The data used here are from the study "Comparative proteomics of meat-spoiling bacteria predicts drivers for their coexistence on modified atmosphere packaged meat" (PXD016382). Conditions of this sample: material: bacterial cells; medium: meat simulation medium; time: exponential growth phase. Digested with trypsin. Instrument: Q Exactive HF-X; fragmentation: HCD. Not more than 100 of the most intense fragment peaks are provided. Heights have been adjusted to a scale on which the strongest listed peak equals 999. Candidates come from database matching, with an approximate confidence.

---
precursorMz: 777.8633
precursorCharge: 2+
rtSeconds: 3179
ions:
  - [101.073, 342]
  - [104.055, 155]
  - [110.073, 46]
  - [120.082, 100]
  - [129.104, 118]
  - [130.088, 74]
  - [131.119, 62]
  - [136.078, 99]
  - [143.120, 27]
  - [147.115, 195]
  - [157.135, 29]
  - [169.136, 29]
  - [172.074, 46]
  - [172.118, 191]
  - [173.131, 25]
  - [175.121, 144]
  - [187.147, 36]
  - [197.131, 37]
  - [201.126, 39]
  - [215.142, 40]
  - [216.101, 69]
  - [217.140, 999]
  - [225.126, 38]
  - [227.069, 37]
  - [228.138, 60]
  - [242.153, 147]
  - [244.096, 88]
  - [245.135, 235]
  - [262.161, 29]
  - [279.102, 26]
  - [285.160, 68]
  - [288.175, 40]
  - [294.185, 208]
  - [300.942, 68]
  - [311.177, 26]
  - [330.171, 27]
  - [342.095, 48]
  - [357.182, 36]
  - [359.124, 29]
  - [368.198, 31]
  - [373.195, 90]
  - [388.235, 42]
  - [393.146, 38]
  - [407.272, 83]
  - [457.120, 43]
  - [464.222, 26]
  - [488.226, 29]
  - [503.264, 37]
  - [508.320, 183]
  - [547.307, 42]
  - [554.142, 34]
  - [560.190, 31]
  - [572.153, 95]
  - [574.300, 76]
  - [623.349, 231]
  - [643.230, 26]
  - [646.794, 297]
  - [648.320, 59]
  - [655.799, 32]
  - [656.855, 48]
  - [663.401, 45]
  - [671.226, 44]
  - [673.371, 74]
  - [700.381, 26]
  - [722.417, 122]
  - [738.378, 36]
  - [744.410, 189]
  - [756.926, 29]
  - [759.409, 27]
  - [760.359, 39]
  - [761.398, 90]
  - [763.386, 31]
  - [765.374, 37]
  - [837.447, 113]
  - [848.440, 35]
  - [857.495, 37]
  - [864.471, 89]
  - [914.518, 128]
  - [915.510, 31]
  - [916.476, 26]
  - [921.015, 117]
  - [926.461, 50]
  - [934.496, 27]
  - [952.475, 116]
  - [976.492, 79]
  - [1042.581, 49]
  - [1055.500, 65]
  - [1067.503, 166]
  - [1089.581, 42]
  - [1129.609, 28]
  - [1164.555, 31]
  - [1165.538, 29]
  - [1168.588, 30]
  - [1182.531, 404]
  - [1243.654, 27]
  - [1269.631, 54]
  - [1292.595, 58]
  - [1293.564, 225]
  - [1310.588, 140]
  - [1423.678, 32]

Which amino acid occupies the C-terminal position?
K, lysine.

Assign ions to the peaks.
147.115 = y1, 294.185 = y2, 407.272 = y3, 508.320 = y4, 623.349 = y5, 722.417 = y6, 837.447 = y7, 952.475 = y8, 1067.503 = y9, 1182.531 = y10, 1310.588 = y11, 655.799 = y11(2+), 1423.678 = y12, 245.135 = b2, 373.195 = b3, 488.226 = b4, 129.104 = y1-18, 130.088 = y1-17, 1293.564 = y11-17, 646.794 = y11-18(2+), 217.140 = a2, 187.147 = internal-TL-28, 197.131 = internal-TL-18, 215.142 = internal-TL, 216.101 = internal-QD-28, 242.153 = internal-LQ, 244.096 = internal-QD, 330.171 = internal-DTL, 357.182 = internal-LQD, 359.124 = internal-QDD, 101.073 = immonium Q, 104.055 = immonium M, 120.082 = immonium F

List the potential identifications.
MLQDDDDVDTLFK (99%)

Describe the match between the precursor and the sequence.
The calculated m/z is 777.8532, so the error is +12.9 ppm.

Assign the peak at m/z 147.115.
The ion at m/z 147.115 is y1, corresponding to the last residue (K), charge 1+.

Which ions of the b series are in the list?
b2, b3 and b4.